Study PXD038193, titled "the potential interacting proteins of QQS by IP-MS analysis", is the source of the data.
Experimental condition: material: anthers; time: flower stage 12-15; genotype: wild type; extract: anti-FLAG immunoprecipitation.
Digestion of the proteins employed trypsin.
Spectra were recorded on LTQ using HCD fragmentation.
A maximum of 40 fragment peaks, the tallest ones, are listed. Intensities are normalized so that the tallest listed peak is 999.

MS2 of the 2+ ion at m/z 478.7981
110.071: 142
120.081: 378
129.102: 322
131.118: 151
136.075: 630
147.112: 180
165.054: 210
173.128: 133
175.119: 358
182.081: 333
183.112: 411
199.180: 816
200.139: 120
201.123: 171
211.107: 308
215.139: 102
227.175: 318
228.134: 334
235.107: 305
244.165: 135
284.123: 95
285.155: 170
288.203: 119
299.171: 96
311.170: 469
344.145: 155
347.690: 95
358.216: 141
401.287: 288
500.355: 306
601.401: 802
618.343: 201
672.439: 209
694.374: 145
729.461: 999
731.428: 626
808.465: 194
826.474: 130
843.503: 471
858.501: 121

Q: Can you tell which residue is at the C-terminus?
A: Arginine (R)

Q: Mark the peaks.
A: 175.119 = y1 +R; 288.203 = y2 +L; 401.287 = y3 +L; 500.355 = y4 +V; 601.401 = y5 +T; 672.439 = y6 +A; 729.461 = y7 +G; 843.503 = y8 +N; 228.134 = b2 +LN; 285.155 = b3 +G; 826.474 = y8-NH3; 211.107 = b2-NH3; 200.139 = a2

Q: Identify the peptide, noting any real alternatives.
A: LNGATVLLR [firm]

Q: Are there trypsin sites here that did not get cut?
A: It has none.

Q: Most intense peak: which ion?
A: m/z 729.461 is identified as y7, representing the last 7 residues (GATVLLR), charge 1+.

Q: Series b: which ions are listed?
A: b2 and b3.

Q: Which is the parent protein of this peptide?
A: Glutamate--tRNA ligase, cytoplasmic (At5g26710, O82462), residues 50 to 58 (shared; other genes: 3).